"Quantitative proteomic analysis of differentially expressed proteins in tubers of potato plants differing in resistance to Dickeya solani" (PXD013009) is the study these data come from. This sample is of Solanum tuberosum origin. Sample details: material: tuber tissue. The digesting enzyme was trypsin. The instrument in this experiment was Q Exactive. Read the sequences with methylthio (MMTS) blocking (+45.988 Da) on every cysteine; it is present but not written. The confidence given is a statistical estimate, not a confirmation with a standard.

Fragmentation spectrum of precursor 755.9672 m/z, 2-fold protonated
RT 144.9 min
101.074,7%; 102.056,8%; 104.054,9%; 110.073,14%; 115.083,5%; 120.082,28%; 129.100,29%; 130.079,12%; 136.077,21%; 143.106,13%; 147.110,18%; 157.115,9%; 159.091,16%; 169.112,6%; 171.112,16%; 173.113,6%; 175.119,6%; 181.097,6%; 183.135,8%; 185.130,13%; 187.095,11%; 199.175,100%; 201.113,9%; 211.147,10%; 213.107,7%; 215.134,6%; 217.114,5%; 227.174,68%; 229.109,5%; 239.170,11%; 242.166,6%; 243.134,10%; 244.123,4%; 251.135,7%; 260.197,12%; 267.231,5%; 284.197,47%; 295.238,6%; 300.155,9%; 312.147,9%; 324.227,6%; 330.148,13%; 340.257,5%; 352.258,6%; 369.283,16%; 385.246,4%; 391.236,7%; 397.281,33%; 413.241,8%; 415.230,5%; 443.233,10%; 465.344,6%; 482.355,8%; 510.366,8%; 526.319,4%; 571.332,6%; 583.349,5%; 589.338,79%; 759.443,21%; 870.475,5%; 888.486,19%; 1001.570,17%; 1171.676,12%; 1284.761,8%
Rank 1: IILGLLEGIPTMLK - secure, 99%
Modified residues: none; Chemical formula: C71H127N15O18S; Theoretical neutral mass: 1509.9204 Da; Precursor error: -0.4 ppm; Explained intensity: 46%; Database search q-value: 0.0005; Taxon: Solanum tuberosum; Neutral mass: 1509.920 Da
Marked peaks:
ion	m/z
imm E	102.056
imm M	104.054
b(2)	227.174
y(2)	260.197
ILG internal	284.197
LEG internal	300.155
PTM internal	330.148
b(3)	340.257
a(4)	369.283
y(3)	391.236
b(4)	397.281
GLLE internal	413.241
IPTM internal	443.233
b(5)	510.366
y(5)-H2O	571.332
y(5)	589.338
y(7)	759.443
y(8)-H2O	870.475
y(8)	888.486
y(9)	1001.570
y(11)	1171.676
y(12)	1284.761